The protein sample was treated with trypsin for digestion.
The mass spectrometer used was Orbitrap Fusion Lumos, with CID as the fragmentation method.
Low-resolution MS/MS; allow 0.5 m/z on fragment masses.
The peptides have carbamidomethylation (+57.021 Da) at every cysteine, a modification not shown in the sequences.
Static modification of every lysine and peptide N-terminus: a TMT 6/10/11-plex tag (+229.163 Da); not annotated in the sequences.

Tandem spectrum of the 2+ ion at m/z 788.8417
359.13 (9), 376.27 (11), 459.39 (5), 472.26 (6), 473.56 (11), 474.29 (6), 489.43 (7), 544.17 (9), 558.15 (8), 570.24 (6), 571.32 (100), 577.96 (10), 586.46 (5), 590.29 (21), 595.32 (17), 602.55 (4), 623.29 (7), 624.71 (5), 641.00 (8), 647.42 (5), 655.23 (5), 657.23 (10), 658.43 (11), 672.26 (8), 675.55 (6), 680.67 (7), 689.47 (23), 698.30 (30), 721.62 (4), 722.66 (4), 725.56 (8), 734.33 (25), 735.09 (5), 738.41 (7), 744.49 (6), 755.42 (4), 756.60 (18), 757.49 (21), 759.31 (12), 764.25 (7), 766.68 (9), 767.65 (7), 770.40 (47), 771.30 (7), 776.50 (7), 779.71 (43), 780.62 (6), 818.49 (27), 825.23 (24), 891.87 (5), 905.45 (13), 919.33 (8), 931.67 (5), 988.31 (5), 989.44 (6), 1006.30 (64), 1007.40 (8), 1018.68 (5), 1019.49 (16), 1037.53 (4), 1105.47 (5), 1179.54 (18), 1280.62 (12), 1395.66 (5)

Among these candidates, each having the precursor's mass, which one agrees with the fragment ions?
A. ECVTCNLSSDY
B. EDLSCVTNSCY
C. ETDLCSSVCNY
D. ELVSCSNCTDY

Option D: ELVSCSNCTDY.

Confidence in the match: high, 99%
Interpreted peaks: 571.32 = b3, 1006.30 = y8, 779.71 = parent-H2O^2+, 818.49 = b5, 1179.54 = b8, 1019.49 = b7, 905.45 = b6, 1280.62 = b9, 759.31 = y6, 658.43 = b4, 359.13 = b1, 558.15 = y4, 919.33 = y7, 1007.40 = y8 M+1, 672.26 = y5, 472.26 = b2, 988.31 = y8-H2O, 1105.47 = y9, 1395.66 = b10, 655.23 = y5-NH3